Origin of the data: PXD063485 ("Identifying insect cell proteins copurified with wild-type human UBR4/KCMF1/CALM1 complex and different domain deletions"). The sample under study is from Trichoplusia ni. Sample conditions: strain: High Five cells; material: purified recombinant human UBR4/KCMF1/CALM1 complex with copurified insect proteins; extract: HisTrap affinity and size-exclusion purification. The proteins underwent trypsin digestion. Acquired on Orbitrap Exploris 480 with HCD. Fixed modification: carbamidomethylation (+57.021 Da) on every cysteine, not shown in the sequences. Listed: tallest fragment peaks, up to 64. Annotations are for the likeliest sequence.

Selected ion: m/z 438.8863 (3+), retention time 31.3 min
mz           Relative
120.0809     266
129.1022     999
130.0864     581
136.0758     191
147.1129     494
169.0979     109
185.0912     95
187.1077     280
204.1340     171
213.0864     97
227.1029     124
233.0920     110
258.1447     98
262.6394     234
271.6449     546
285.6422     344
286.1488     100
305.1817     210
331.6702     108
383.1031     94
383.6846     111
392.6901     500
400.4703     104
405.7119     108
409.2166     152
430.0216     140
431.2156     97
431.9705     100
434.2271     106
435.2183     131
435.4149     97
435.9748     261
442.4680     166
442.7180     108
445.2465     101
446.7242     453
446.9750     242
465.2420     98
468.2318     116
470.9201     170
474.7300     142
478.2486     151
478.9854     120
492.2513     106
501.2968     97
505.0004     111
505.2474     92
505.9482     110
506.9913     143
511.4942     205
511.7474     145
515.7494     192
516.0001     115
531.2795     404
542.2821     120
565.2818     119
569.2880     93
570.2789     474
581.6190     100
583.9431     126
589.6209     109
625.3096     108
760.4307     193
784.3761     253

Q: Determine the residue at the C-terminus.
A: That is lysine (K).

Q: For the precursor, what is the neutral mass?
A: 1313.637 Da, where the mass equals 3 times (m/z − 1.00728).

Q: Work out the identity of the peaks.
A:
* 120.0809 = immonium F
* 129.1022 = y1-H2O
* 130.0864 = y1-NH3
* 147.1129 = y1
* 187.1077 = y2-NH3
* 204.1340 = y2
* 285.6422 = b4^2+
* 286.1488 = b2
* 305.1817 = y3
* 383.6846 = b6-H2O^2+
* 392.6901 = b6^2+
* 434.2271 = y4
* 531.2795 = y5
* 542.2821 = a4
* 570.2789 = b4
* 784.3761 = b6

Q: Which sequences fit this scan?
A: ERFHVDPETGK
Conf.: 98%

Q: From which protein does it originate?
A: DE-cadherin isoform X1 (LOC113499480, A0A7E5W569), residues 149 to 159.

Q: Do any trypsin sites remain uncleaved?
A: It contains 1, located after R2.

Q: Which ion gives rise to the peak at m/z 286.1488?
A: The ion b2 gives the peak at m/z 286.1488; it corresponds to the first 2 residues (ER), charge 1+.

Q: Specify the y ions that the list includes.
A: y1, y2, y3, y4 and y5.